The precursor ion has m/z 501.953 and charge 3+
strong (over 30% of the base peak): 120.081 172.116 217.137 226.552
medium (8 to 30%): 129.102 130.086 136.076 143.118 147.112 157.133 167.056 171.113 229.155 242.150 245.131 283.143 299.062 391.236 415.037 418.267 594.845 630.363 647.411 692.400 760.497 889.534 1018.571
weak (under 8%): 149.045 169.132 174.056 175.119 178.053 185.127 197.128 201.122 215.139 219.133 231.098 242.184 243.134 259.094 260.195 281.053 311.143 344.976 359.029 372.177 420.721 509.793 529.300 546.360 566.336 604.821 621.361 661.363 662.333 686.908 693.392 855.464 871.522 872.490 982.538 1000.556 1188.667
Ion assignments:
- 129.102: y1-18
- 130.086: y1-17
- 147.112: y1
- 201.122: y4-17^2
- 217.137: a2
- 242.150: int IAG
- 242.184: y2-18
- 245.131: b2
- 260.195: y2
- 372.177: int LEE
- 418.267: y4
- 509.793: y9^2
- 546.360: y5
- 566.336: y10^2
- 594.845: y11^2
- 621.361: y12-18^2
- 630.363: y12^2
- 647.411: y6
- 686.908: y13^2
- 760.497: y7
- 871.522: y8-18
- 889.534: y8
- 1000.556: y9-18
- 1018.571: y9
- 1188.667: y11
Candidate: MIAGLEEITKGTIK
Est. probability: 99%
Mods: none
Molecular formula: C66H118N16O21S
Explained intensity: 46%
Source protein: Sn-glycerol-3-phosphate ABC transporter ATP-binding protein UgpC (CBS1_00715, A0ABX5QPL4)
Organism: Fervidobacterium changbaicum
Neutral mass: 1502.837 Da
Order not shown by the fragments: G11-T12

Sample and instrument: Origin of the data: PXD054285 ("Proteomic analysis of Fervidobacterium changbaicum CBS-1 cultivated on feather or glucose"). Taxonomy: Fervidobacterium changbaicum. The sample: strain: CBS-1; genome: CP026721. The digest was prepared with trypsin. These spectra were measured on Orbitrap Exploris 480.